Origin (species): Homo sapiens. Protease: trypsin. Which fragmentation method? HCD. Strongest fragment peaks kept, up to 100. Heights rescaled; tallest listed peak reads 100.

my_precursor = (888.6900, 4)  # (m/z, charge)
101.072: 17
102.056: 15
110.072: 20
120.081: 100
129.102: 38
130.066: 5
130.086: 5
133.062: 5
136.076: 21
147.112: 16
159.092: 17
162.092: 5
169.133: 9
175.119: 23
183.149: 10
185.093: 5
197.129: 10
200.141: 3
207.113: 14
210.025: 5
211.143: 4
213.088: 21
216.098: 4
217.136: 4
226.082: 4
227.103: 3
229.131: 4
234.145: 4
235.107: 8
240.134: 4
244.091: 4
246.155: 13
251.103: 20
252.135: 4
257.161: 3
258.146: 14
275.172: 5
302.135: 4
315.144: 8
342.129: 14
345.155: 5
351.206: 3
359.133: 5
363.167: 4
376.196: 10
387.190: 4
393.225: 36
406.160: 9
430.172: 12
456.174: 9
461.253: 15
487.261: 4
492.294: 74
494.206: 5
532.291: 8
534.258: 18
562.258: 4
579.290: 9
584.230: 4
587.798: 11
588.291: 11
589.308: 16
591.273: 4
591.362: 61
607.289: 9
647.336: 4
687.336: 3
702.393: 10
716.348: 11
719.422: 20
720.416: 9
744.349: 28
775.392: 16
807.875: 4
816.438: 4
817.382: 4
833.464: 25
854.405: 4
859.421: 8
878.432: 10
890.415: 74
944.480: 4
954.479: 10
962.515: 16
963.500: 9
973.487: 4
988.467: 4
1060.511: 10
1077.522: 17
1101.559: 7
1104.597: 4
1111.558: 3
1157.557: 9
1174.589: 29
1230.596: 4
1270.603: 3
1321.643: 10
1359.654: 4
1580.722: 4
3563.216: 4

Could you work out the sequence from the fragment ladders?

The 4+ precursor ion, m/z 888.6900, has neutral mass 3550.731 Da.

In the y series, reading runs from the C-terminus and begins at water plus a proton (19.018):
y1 175.119: +156.101 = R
y2 246.155: +71.036 = A
y3 393.225: +147.070 = F
y4 492.294: +99.069 = V
y5 591.362: +99.068 = V
y6 719.422: +128.060 = Q
y7 833.464: +114.042 = N
y8 962.515: +129.051 = E
y9 1077.522: +115.007 = possibly D
y10 1174.589: +97.067 = P
y11 1321.643: +147.054 = F
End of the y ladder to MH+: 2230.10 = an unread stretch

b ions read from the N-terminal end; the starting point is a proton (1.007):
b2 235.107: +234.100 = a gap that may be A + Y, or F + S, or H + P (this step gives no order)
b3 363.167: +128.060 = Q
b4 494.206: +131.039 = M
b5 607.289: +113.083 = L/I
b6 744.349: +137.060 = H
b8 954.479: +210.130 = a gap that may be L/I + P (this step gives no order)
b9 1101.559: +147.080 = F
b10 1230.596: +129.037 = E
b11 1359.654: +129.058 = E

b 1359.654 plus y 1321.643 differs from the neutral mass plus two protons by 871.45 = an unread stretch

The steps fix (234.100 Da)QMLH(210.130 Da)FEE(871.45 Da)FP(115.007 Da)ENQVVFAR, where a mass stands for residues that they leave open. L is written for L/I.

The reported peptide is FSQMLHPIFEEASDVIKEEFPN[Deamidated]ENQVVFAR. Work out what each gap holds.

234.100 Da is FS, whose residues add up to 234.100.
210.130 Da is PI, whose residues add up to 210.137.
871.45 Da is ASDVIKEE, whose residues add up to 871.429.
115.007 Da is N[Deamidated], whose residues add up to 115.027.
The whole peptide comes to 3550.708 Da, against 3550.731 measured.

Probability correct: 90%
Marked peaks: {"101.072": "Q immonium", "102.056": "E immonium", "110.072": "H immonium", "120.081": "F immonium", "175.119": "y1", "183.149": "int. PI-CO", "185.093": "int. PN[Deamidated]-CO", "207.113": "a2", "211.143": "int. PI", "213.088": "int. PN[Deamidated]", "216.098": "int. SQ", "226.082": "int. EN-H2O", "229.131": "y2-NH3", "235.107": "b2", "240.134": "int. KE-H2O", "244.091": "int. EN", "246.155": "y2", "258.146": "int. KE", "302.135": "int. SDV", "342.129": "int. PN[Deamidated]E", "345.155": "b3-H2O", "363.167": "b3", "376.196": "y3-NH3", "387.190": "int. KEE", "393.225": "y3", "406.160": "int. FEE", "456.174": "int. PN[Deamidated]EN", "492.294": "y4", "494.206": "b4", "534.258": "int. KEEF", "579.290": "y10-NH3 2+", "584.230": "int. PN[Deamidated]ENQ", "587.798": "y10 2+", "591.362": "y5", "607.289": "b5", "687.336": "int. PIFEEA", "702.393": "y6-NH3", "719.422": "y6", "744.349": "b6", "807.875": "b14-H2O 2+", "816.438": "y7-NH3", "833.464": "y7", "954.479": "b8", "962.515": "y8", "1060.511": "y9-NH3", "1077.522": "y9", "1101.559": "b9", "1157.557": "y10-NH3", "1174.589": "y10", "1230.596": "b10", "1321.643": "y11", "1359.654": "b11"}